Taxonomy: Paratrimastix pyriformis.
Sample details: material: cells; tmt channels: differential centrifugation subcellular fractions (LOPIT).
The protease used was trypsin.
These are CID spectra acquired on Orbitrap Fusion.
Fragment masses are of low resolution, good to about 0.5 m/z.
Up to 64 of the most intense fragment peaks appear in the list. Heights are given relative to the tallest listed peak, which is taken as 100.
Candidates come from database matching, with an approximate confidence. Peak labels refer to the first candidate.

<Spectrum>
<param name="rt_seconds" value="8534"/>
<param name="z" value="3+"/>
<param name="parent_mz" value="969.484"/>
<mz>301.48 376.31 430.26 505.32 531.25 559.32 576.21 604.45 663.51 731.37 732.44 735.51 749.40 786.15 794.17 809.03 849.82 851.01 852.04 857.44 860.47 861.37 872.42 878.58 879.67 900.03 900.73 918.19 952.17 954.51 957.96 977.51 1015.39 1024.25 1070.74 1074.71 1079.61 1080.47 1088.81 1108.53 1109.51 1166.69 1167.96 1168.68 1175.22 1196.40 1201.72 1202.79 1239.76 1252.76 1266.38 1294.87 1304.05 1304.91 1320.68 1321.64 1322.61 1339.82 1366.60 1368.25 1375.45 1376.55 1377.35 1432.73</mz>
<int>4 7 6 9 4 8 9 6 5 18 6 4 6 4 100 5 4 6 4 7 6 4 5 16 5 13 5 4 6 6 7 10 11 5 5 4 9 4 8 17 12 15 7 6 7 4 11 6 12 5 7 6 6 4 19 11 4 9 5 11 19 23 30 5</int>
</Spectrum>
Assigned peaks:
376.31: y1
430.26: b2
505.32: y2
531.25: a3
559.32: b3
731.37: y4 or b4-H2O
749.40: b4
794.17: y10++
860.47: y5
861.37: y5 iso1
878.58: b5
879.67: b5 iso1
900.03: y12++
977.51: b6
1015.39: y14++ or b14-H2O++
1024.25: b14++
1079.61: y15++ or b15-H2O++
1108.53: b7
1109.51: b7 iso1
1201.72: b17++
1320.68: b9
1321.64: b9 iso1
ID: (+229.16)-AEEW(+3.99)EVMPDLFFYREPEEK(+229.16) (confidence 0.90)
Monoisotopic mass: 2905.4250 Da; Bonds covered: 10 of 18; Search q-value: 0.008